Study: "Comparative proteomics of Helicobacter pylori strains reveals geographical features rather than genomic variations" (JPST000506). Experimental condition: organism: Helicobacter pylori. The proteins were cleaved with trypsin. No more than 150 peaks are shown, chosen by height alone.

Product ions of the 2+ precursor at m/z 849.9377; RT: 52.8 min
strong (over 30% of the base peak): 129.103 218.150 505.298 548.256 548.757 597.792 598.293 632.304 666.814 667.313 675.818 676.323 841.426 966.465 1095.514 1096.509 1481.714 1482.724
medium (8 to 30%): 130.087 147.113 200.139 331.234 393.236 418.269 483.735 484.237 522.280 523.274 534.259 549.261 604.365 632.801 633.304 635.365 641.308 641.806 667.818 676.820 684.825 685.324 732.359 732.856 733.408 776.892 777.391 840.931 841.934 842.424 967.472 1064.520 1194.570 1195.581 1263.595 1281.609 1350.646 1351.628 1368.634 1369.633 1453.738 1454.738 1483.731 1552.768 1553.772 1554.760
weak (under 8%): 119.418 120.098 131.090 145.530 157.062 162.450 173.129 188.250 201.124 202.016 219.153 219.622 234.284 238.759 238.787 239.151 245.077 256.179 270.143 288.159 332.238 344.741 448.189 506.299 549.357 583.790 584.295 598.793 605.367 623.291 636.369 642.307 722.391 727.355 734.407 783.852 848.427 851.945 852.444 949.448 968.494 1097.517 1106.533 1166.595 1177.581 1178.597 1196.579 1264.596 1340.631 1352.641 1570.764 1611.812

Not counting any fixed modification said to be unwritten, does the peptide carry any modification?
No.

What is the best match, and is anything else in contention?
RVHELSEDEVSSIAK - confident

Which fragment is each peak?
[(147.113, "y_1 +K"), (218.150, "y_2 +A"), (331.234, "y_3 +I"), (418.269, "y_4 +S"), (505.298, "y_5 +S"), (604.365, "y_6 +V"), (733.408, "y_7 +E"), (1064.520, "y_10 +SED"), (1177.581, "y_11 +L"), (256.179, "b_2 +RV"), (393.236, "b_3 +H"), (522.280, "b_4 +E"), (635.365, "b_5 +L"), (722.391, "b_6 +S"), (966.465, "b_8 +ED"), (483.735, "b_8^2"), (1095.514, "b_9 +E"), (548.256, "b_9^2"), (1194.570, "b_10 +V"), (597.792, "b_10^2"), (1281.609, "b_11 +S"), (641.308, "b_11^2"), (1368.634, "b_12 +S"), (684.825, "b_12^2"), (1481.714, "b_13 +I"), (1552.768, "b_14 +A"), (776.892, "b_14^2"), (129.103, "y_1-H2O"), (130.087, "y_1-NH3"), (200.139, "y_2-H2O"), (201.124, "y_2-NH3"), (239.151, "b_2-NH3"), (949.448, "b_8-NH3"), (1263.595, "b_11-H2O"), (632.304, "b_11-H2O^2"), (1350.646, "b_12-H2O"), (1351.628, "b_12-NH3"), (675.818, "b_12-H2O^2"), (732.359, "b_13-H2O^2"), (1453.738, "a_13"), (840.931, "p-H2O^2"), (841.426, "p-NH3^2"), (245.077, "internal ED"), (131.090, "y_1-NH3+i"), (219.153, "y_2+i"), (332.238, "y_3+i"), (484.237, "b_8^2+i"), (506.299, "y_5+i"), (548.757, "b_9^2+i"), (549.261, "b_9^2+2i"), (598.293, "b_10^2+i"), (598.793, "b_10^2+2i"), (605.367, "y_6+i"), (632.801, "b_11-H2O^2+i"), (633.304, "b_11-H2O^2+2i"), (636.369, "b_5+i"), (641.806, "b_11^2+i"), (642.307, "b_11^2+2i"), (676.323, "b_12-H2O^2+i"), (676.820, "b_12-H2O^2+2i"), (685.324, "b_12^2+i"), (732.856, "b_13-H2O^2+i"), (734.407, "y_7+i"), (777.391, "b_14^2+i"), (841.934, "p-NH3^2+i"), (967.472, "b_8+i"), (1096.509, "b_9+i"), (1097.517, "b_9+2i"), (1195.581, "b_10+i"), (1196.579, "b_10+2i"), (1264.596, "b_11-H2O+i"), (1352.641, "b_12-NH3+i"), (1369.633, "b_12+i"), (1454.738, "a_13+i"), (1482.724, "b_13+i"), (1483.731, "b_13+2i"), (1553.772, "b_14+i")]

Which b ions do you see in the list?
b2, b3, b4, b5, b6, b8, b9, b10, b11, b12, b13 and b14.

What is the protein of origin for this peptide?
Small ribosomal subunit protein uS13 (rpsM, P56020, Helicobacter pylori), residues 44 to 58.

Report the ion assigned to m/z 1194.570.
At m/z 1194.570 the ion is b_10, which denotes the first 10 residues (RVHELSEDEV), charge 1+.